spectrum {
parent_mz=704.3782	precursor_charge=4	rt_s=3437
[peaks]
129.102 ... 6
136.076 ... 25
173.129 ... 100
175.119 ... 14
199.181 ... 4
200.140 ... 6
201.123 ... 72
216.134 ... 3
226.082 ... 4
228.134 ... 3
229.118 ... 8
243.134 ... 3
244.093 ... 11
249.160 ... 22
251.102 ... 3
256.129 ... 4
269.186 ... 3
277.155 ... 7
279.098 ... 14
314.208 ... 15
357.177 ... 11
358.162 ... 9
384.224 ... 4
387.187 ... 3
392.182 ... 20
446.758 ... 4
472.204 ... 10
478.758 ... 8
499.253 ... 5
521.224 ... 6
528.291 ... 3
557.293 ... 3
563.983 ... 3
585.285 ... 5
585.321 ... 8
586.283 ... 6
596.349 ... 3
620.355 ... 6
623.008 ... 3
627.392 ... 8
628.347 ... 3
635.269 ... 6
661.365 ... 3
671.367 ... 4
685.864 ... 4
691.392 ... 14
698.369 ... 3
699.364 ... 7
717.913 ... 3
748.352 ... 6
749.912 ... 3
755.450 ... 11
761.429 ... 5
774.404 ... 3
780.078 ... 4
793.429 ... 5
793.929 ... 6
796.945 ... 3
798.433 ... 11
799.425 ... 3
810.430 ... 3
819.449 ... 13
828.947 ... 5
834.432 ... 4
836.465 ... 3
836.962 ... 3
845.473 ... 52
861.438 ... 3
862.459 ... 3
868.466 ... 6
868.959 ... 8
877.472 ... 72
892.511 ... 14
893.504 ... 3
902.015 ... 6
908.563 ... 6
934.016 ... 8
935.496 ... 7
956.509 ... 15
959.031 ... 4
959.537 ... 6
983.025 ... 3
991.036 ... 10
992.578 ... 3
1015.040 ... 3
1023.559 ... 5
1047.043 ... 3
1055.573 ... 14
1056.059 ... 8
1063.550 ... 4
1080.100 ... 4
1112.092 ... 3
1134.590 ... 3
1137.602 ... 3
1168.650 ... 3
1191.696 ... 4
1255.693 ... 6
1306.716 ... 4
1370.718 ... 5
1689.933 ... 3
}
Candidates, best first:
  SLLYDLENLPASKDSIVHQAGM(ox)LKR: 99%
Chemical formula: C123H204N34O39S | Monoisotopic mass: 2813.4746 Da | Intensity explained: 85% | Protein match: Actin-related protein 2/3 complex subunit 2 (ARPC2, O15144) | Protein positions: 94-118 | Taxon: Homo sapiens
Peak identities: a2 (173.129), y16 2+ (877.472), b2 (201.123), y16-CH4SO 2+ (845.473), immonium Y (136.076), internal-LY-CO (249.160), internal-LYD (392.182), b3 (314.208), y8 (956.509), y1 (175.119), internal-YD (279.098), y9 (1055.573), y8-CH4SO (892.511), y6 (691.392), y7 (819.449), internal-EN (244.093), y7-CH4SO (755.450), internal-LEN (357.177), internal-DLEN (472.204), y18 2+ (991.036), internal-DLE (358.162), y16 3+ (585.321), y6-CH4SO (627.392), internal-DL (229.118), y16-NH3 2+ (868.959), y8 2+ (478.758), y17 2+ (934.016), internal-LY (277.155), y5 (620.355), y16-H2O 2+ (868.466), internal-PASKDS (586.283), y3-NH3 2+ (200.140), y17-CH4SO 2+ (902.015), y18-CH4SO 2+ 13C (959.537), internal-YDLE (521.224), y11 (1255.693), y14 2+ 13C (793.929), y14-CH4SO 2+ (761.429), y14 2+ (793.429), internal-PASKD (499.253), y15 2+ (828.947), y12 (1370.718), y11-CH4SO (1191.696), internal-EN-H2O (226.082), y21 3+ (780.078), internal-PAS (256.129), y20-CH4SO 2+ (1080.100), y8-CH4SO 2+ (446.758), internal-PASK (384.224), y18-CH4SO 2+ (959.031), b7 (834.432), y12 2+ (685.864), y12-CH4SO (1306.716), internal-NL (228.134), y20 2+ (1112.092), y13-CH4SO 2+ (717.913), y13 2+ (749.912), y11 2+ (628.347), y15-CH4SO 2+ (796.945), y16-CH4SO (1689.933), y19-NH3 2+ (1047.043), y9 2+ (528.291), internal-YD-CO (251.102), y11-CH4SO 2+ (596.349), internal-SK (216.134), y17 3+ (623.008), internal-LE (243.134)

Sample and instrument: Source organism: Homo sapiens. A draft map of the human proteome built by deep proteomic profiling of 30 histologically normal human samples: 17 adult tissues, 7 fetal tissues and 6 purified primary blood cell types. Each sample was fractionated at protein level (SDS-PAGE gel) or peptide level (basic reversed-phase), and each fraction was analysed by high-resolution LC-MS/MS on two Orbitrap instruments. Experimental condition: clinical group: histologically normal; time: adult; material: natural killer cells; extract: basic reversed-phase peptide fractionation; method: basic reversed-phase fractionation, LTQ Orbitrap Elite; fraction: 24. The data were collected using HCD fragmentation.